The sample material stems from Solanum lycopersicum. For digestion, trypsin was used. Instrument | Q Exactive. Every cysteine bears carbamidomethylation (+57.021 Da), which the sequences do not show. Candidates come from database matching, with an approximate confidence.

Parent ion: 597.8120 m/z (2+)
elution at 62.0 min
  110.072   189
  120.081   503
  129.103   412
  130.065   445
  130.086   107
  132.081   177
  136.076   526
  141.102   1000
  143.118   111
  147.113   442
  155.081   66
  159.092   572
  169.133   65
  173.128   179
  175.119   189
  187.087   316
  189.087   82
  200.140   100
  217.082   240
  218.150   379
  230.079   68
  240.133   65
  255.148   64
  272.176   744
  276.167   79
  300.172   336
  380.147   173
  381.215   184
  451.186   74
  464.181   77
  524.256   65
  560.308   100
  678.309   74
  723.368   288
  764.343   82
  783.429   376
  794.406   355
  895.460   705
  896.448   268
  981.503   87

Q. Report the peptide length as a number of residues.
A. Residues: 10.

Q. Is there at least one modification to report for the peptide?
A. No reportable modification.

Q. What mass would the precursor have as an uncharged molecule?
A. That works out to 1193.609 Da: (m/z − 1.00728) × 2.

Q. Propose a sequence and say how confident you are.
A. LWTAYDNIAK
Reliability: almost certain

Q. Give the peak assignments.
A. y1 147.11; y2 218.15; y5 560.31; y6 723.37; y7 794.41; y8 895.46; b2 300.17; y1-18 129.10; y1-17 130.09; y2-18 200.14; a2 272.18; internal-DN 230.08; internal-TAYD 451.19; internal-AYDN 464.18; imm(Y) 136.08; imm(W) 159.09

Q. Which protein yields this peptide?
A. Beta-hexosaminidase (LOC101253853, A0A3Q7IRM3), residues 478 to 487.

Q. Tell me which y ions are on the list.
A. y1, y2, y5, y6, y7 and y8.